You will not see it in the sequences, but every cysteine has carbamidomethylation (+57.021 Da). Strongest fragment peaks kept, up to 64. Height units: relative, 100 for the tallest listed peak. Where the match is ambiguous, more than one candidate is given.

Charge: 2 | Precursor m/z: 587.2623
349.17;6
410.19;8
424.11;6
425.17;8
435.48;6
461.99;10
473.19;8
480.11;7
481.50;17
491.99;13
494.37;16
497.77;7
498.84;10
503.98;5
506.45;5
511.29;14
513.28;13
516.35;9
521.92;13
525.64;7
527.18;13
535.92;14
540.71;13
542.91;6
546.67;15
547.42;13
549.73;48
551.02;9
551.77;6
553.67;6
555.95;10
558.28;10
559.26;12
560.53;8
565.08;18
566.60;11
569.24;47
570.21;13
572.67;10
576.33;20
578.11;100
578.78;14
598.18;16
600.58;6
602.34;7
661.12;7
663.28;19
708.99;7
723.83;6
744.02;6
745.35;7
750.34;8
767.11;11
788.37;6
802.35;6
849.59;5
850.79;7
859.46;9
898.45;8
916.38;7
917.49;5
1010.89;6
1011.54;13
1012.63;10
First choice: GSIGGGFSSGGFSG
Confidence: 50%
Other contenders: GSLGGGFSSGGFSG 50%
Peaks accounted for for the leading candidate: 424.11 [y5]; 511.29 [y6]; 598.18 [y7]; 745.35 [y8]; 802.35 [y9]; 859.46 [y10]; 916.38 [y11]; 576.33 [b7]; 663.28 [b8]; 750.34 [b9]; 1011.54 [b12]; 349.17 [y4-H2O]; 898.45 [y11-H2O]; 558.28 [b7-H2O]; 578.11 [p-H2O++]; 1012.63 [b12 M+1]

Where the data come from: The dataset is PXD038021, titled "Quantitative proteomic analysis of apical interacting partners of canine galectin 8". The origin of the sample is Canis lupus familiaris. Sample details: treatment: GST-galectin 8 pull-down; extract: apical biotinylation and two-step affinity purification. Protein cleavage by trypsin. Mass spectrometer: LTQ Orbitrap Elite. Fragmentation method: CID. Low-resolution MS/MS; allow 0.5 m/z on fragment masses.